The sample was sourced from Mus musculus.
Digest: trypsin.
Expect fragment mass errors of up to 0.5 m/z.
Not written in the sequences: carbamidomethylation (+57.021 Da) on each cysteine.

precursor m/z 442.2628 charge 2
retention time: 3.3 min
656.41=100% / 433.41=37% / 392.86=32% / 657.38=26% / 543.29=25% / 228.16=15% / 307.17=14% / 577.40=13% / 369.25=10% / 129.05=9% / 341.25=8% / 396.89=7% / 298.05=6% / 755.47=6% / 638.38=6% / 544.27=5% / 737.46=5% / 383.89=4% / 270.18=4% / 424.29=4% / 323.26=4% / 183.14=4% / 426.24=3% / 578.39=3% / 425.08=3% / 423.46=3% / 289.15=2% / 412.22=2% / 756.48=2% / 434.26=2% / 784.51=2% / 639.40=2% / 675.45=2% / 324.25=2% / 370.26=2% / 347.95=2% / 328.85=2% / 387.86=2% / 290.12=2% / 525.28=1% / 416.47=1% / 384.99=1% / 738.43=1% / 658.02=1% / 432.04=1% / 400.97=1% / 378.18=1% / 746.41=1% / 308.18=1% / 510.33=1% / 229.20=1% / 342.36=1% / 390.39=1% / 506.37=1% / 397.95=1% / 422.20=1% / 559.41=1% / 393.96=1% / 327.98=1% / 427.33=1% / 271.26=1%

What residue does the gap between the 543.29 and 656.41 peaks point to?
The spacing of 113.12 matches leucine or isoleucine (L/I), whose residue mass is 113.08.

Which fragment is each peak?
129.05 y1-18, 228.16 b2, 289.15 y2-18, 307.17 y2, 323.26 b3-18, 341.25 b3, 369.25 b6^2, 392.86 y6^2, 423.46 b4-17, 426.24 y3-18, 427.33 y3-18 13C, 433.41 precursor-18^2, 543.29 y4, 544.27 y4 13C, 577.40 b5, 578.39 b5 13C, 638.38 y5-18, 639.40 y5-18 13C, 656.41 y5, 657.38 y5 13C, 737.46 b6, 738.43 b6 13C

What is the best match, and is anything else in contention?
VKLVHCK - fairly confident

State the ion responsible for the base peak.
Assignment for m/z 656.41: y5, i.e. the last 5 residues (LVHCK), charge 1+.